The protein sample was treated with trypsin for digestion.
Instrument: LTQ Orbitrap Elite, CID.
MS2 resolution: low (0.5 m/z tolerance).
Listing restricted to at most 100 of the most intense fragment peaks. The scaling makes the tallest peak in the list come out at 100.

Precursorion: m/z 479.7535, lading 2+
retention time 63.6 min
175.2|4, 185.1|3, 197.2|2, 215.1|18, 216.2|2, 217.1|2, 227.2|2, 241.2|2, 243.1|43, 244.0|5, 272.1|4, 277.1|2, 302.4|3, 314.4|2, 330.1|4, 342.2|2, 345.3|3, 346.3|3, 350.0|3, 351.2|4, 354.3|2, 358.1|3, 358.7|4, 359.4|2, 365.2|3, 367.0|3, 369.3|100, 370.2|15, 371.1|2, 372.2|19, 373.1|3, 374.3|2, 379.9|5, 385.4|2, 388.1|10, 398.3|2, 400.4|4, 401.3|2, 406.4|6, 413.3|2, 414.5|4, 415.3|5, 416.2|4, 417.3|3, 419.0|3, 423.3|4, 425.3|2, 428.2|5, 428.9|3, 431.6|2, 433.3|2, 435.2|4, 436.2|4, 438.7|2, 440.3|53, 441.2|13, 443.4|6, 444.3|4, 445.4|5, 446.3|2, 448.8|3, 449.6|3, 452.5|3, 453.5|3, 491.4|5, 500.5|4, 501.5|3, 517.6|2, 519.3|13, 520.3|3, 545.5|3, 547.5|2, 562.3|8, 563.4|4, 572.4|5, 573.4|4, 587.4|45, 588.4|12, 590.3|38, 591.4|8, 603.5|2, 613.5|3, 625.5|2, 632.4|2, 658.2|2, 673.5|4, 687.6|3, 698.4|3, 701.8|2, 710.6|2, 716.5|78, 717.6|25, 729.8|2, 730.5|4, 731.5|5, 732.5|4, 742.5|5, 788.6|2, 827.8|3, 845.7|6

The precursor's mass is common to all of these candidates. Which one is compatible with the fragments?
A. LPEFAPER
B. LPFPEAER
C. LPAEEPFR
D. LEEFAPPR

Select D (LEEFAPPR). Totals of matched b and y ions: 5 for A, 5 for B, 5 for C and 14 for D.

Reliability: 99%
Labelled peaks:
y(3): 369.3
y(6): 716.5
y(4): 440.3
y(5): 587.4
b(2): 243.1
b(5): 590.3
y(6) iso1: 717.6
b(3): 372.2
a(2): 215.1
y(3) iso1: 370.2
y(4) iso1: 441.2
b(4): 519.3
y(5) iso1: 588.4
b(5) iso1: 591.4
b(5)-H2O: 572.4
y(3)-H2O: 351.2
y(2): 272.1
y(1): 175.2
b(4) iso1: 520.3
b(3) iso1: 373.1
y(6)-H2O: 698.4